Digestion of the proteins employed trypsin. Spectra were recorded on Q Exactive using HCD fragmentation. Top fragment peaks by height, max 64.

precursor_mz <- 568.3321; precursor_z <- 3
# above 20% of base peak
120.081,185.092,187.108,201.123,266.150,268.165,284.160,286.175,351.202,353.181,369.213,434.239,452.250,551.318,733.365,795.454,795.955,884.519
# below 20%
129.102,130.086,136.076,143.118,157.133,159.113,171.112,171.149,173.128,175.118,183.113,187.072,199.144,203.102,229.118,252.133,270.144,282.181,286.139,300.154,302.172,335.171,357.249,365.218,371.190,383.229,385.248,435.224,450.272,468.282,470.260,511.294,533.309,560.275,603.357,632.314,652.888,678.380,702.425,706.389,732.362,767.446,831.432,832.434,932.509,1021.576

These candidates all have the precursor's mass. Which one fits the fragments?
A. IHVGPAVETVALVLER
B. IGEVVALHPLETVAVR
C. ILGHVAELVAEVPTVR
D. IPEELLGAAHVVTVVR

(B)
Per candidate, the matched b and y ions number 2 for A, 10 for B, 2 for C and 2 for D.

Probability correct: 99%
Marked peaks:
143.12,a2
171.11,b2
175.12,y1
300.15,b3
511.29,y9(2+)
551.32,b6-H2O
603.36,y11(2+)
652.89,y12(2+)
702.43,y13(2+)
795.45,y15(2+)
795.96,y15(2+)+i
884.52,y8
1021.58,y9